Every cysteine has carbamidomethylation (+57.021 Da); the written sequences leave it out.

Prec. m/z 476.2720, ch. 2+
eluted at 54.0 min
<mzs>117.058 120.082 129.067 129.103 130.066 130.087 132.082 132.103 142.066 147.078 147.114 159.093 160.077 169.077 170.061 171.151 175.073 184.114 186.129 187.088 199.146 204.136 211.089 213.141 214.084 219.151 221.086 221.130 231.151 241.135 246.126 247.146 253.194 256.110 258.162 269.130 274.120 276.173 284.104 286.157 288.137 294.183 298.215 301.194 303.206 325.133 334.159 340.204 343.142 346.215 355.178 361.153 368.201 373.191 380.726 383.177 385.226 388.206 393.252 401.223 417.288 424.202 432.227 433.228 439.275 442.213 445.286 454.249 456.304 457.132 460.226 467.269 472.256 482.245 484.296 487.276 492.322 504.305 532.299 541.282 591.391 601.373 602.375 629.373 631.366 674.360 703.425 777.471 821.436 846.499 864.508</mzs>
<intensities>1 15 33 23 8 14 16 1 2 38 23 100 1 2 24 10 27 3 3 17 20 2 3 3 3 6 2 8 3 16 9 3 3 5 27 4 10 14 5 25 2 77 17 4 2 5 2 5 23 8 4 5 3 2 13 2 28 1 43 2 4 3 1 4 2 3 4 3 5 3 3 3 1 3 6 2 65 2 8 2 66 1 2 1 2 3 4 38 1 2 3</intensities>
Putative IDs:
* SSWVVVFK	99%
Mods: none | Elemental formula: C47H70N10O11 | Error: +7.2 ppm | Share of listed intensity explained: 76% | Cleavages seen: 7 of 7 | Observed mass: 950.529 Da | Order not fixed by the main ion series: none
Ions assigned:
m/z 147.114: y1
m/z 294.183: y2
m/z 393.252: y3
m/z 492.322: y4
m/z 591.391: y5
m/z 777.471: y6
m/z 864.508: y7
m/z 175.073: b2
m/z 361.153: b3
m/z 460.226: b4
m/z 129.103: y1-H2O
m/z 130.087: y1-NH3
m/z 276.173: y2-H2O
m/z 380.726: y6-NH3++
m/z 846.499: y7-H2O
m/z 343.142: b3-H2O
m/z 442.213: b4-H2O
m/z 541.282: b5-H2O
m/z 147.078: a2
m/z 432.227: a4
m/z 467.269: prec-H2O++
m/z 171.151: int VV-CO
m/z 199.146: int VV
m/z 219.151: int VF-CO
m/z 246.126: int SW-CO
m/z 247.146: int VF
m/z 256.110: int SW-H2O
m/z 258.162: int WV-CO
m/z 274.120: int SW
m/z 286.157: int WV
m/z 298.215: int VVV
m/z 346.215: int VVF
m/z 355.178: int SWV-H2O
m/z 373.191: int SWV
m/z 385.226: int WVV
m/z 445.286: int VVVF
m/z 472.256: int SWVV
m/z 484.296: int WVVV
m/z 120.082: imm(F)
m/z 159.093: imm(W)

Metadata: The material is from Homo sapiens. MS2 fragmentation method: HCD.